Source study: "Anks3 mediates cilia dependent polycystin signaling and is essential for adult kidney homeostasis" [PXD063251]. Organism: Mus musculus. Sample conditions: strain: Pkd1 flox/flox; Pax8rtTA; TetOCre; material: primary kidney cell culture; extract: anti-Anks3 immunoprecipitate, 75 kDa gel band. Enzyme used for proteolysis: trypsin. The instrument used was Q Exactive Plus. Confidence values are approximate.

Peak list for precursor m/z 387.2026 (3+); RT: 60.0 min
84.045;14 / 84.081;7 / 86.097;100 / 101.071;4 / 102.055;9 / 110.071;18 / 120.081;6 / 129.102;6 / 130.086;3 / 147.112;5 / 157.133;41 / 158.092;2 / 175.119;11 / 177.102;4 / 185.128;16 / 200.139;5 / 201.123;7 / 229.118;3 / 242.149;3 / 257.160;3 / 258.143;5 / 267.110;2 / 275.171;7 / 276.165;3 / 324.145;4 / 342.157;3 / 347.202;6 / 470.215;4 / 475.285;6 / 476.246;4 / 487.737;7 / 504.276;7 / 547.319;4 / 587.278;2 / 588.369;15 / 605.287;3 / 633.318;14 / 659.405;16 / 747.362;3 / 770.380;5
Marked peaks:
86.097  imm. L/I
157.133  a2
185.128  b2
84.045  imm. E-H2O
175.119  y1
102.055  imm. E
201.123  int VE-CO
347.202  y3
476.246  y4
276.165  y2
229.118  int VE
605.287  y5
747.362  y7
587.278  y5-H2O
158.092  y1-NH3
Interpretation: ALVEAAEEATR, 0.99
Mods: none
Chemical formula: C48H82N14O19
Explained intensity: 58%
Backbone bonds with an ion: 7 of 10
Taxon: Mus musculus
Observed mass: 1158.586 Da